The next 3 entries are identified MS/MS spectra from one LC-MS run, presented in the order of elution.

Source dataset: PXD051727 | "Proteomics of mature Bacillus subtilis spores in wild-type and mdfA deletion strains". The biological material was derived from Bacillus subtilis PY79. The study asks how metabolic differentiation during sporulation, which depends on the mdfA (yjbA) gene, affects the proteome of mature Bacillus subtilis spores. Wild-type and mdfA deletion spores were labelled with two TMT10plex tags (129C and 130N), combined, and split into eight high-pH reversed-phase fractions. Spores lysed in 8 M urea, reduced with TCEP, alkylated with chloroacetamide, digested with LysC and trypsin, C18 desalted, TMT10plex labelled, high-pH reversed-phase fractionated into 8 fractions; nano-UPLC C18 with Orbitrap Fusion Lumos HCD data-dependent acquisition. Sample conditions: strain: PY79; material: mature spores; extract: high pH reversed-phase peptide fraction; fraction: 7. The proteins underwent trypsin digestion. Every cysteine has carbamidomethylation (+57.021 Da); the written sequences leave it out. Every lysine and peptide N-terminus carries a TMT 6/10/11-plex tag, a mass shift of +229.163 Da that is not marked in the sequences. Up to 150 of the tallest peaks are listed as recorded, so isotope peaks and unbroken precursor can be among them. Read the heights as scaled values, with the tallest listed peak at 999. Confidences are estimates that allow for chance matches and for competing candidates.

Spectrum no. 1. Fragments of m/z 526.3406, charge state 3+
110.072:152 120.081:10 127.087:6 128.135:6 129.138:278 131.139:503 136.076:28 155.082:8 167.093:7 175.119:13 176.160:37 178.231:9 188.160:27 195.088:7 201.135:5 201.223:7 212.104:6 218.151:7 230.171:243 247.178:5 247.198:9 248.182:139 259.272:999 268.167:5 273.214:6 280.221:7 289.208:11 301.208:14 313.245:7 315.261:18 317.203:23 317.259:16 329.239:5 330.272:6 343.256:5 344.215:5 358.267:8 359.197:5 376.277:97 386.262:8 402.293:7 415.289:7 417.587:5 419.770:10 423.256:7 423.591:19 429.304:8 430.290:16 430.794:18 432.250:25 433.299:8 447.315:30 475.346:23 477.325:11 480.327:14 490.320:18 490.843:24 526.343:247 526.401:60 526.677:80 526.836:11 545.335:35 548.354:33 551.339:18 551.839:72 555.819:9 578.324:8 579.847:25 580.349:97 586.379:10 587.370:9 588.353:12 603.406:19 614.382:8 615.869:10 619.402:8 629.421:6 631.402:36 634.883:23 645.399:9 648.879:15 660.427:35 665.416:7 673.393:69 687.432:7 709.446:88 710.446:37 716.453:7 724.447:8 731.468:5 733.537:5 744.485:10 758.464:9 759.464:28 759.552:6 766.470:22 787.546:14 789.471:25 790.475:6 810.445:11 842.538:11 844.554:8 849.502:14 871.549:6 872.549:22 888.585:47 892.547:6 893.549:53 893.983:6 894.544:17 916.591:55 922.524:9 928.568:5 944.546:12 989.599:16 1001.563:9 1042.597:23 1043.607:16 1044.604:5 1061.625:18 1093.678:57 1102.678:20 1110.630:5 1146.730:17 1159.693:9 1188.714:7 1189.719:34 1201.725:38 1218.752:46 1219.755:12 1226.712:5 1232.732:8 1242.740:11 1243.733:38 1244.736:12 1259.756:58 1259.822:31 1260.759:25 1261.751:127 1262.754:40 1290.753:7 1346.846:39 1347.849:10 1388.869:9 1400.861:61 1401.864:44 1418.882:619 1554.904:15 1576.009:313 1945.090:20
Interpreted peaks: reporter ion 128.135; reporter ion 129.138; reporter ion 131.139; tag ion 230.171; a1 289.208; b1 317.203; y1-H2O 358.267; y1 376.277; a2 402.293; b2 430.290; y2 490.320; y4 660.427; a3 759.552; b3 787.546; y5 789.471; y5 isotope 790.475; b4 916.591; y6 1146.730; y7 1259.822; precursor 1576.009
Best hit: SLKELGNK selected as M+1 (0.85)
Share of listed intensity explained: 27%; Backbone bonds with an ion: 6 of 7; Measured neutral mass: 1576.000 Da (M+1 peak)

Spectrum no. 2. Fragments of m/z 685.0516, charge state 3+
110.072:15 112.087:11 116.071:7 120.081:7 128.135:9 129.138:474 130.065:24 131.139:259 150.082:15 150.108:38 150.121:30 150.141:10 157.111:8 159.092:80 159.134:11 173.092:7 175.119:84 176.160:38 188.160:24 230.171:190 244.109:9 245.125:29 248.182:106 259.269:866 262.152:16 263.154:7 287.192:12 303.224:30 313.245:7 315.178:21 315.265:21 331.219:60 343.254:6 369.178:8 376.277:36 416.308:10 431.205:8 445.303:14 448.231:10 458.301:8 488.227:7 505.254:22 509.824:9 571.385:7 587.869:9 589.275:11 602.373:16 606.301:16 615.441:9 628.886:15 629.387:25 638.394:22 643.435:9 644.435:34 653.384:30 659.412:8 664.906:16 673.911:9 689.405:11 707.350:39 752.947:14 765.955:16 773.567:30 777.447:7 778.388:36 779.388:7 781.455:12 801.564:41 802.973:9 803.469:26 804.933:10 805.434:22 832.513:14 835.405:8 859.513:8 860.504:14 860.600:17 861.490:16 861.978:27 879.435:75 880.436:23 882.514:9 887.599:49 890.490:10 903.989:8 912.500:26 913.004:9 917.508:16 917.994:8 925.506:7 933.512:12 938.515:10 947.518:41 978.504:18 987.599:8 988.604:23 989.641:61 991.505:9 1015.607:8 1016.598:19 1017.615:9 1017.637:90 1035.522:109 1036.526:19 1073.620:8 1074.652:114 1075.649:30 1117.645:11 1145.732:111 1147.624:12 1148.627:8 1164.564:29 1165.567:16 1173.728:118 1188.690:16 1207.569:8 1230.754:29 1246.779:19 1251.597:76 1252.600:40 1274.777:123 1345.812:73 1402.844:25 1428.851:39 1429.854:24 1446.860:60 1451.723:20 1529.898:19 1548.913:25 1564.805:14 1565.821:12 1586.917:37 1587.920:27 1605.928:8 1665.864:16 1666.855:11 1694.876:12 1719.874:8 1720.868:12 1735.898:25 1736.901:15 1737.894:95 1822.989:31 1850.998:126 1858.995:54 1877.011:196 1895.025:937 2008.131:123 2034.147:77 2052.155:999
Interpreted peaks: imm. R-NH3 112.087; reporter ion 128.135; reporter ion 129.138; reporter ion 131.139; imm. W 159.092; y1 175.119; tag ion 230.171; y2-NH3 245.125; y2 262.152; y2 isotope 263.154; a1 303.224; b1 331.219; a2 416.308; y3-NH3 431.205; y3 448.231; y4-NH3 488.227; y4 505.254; y5-NH3 589.275; y5 606.301; b8-H2O++ 628.886; b8-H2O++ isotope 629.387; y6 707.350; a3 773.567; y7 778.388; y7 isotope 779.388; b3 801.564; b12++ 802.973; b12++ isotope 803.469; y13++ 804.933; y13++ isotope 805.434; y8 879.435; y8 isotope 880.436; y9 978.504; a5 989.641; b5 1017.637; y10 1035.522; y10 isotope 1036.526; b6 1074.652; b6 isotope 1075.649; a7 1145.732; y11 1164.564; y11 isotope 1165.567; b7 1173.728; a8 1246.779; y12 1251.597; y12 isotope 1252.600; b8 1274.777; b9 1345.812; b10-H2O 1428.851; b10-H2O isotope 1429.854; b10 1446.860; b11-H2O 1529.898; b12-H2O 1586.917; b12-H2O isotope 1587.920; precursor 2052.155
Best hit: TLKSEGVTATTGWSR selected as M+1 (0.99)
Share of listed intensity explained: 50%; Backbone bonds with an ion: 14 of 14; Measured neutral mass: 2052.133 Da (M+1 peak)

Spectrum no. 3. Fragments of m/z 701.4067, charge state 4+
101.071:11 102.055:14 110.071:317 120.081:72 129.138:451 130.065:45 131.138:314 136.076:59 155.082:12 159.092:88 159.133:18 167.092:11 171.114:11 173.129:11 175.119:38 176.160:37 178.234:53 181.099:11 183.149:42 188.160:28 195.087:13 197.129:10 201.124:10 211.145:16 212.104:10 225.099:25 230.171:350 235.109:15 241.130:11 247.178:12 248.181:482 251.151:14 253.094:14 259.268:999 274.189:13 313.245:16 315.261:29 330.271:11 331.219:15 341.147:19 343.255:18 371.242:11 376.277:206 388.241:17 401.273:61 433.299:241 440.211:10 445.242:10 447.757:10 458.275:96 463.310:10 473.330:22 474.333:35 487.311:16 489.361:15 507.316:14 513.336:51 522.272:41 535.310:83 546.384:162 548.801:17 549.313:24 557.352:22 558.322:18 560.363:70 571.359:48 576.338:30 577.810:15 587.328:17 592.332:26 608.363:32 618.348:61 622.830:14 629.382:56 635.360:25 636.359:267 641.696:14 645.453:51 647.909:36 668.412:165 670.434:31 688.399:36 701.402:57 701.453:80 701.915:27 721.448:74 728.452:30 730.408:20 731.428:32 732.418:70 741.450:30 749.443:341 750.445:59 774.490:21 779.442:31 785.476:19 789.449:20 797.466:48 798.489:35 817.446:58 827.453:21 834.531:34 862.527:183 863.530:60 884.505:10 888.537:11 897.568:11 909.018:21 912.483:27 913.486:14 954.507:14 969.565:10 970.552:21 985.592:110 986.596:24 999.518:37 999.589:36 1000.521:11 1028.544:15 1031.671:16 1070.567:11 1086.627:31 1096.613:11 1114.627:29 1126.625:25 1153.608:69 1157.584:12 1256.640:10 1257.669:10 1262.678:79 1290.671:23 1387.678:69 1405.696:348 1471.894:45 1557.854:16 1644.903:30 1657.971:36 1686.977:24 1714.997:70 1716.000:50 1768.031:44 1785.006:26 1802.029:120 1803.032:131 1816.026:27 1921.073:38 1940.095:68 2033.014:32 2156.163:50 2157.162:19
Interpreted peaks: imm. E 102.055; imm. H 110.071; imm. F 120.081; reporter ion 129.138; reporter ion 131.138; imm. W 159.092; tag ion 230.171; b1 331.219; internal-EPN 341.147; y1 376.277; b2 388.241; y2 433.299; a3 507.316; b3 535.310; y3 546.384; y8-NH3++ 549.313; a4 608.363; b4-H2O 618.348; b4 636.359; y4 645.453; internal-SGWK 688.399; a5 721.448; internal-GWKE 730.408; b5-H2O 731.428; b5 749.443; b5 isotope 750.445; y5 774.490; a6 834.531; b6 862.527; b6 isotope 863.530; y6 888.537; y7 985.592; y7 isotope 986.596; b7 999.589; b8 1086.627; y8 1114.627; y9 1471.894; y10 1657.971; b11 1686.977; y11 1714.997; y11 isotope 1716.000; y12-NH3 1785.006; y12 1802.029; y12 isotope 1803.032; b12 1816.026; y13-H2O 1921.073; b15 2156.163; b15 isotope 2157.162
Best hit: TGFTLIHSGWKEPNEVIGK selected as M+2 (0.99)
Share of listed intensity explained: 49%; Backbone bonds with an ion: 18 of 18; Measured neutral mass: 2801.598 Da (M+2 peak)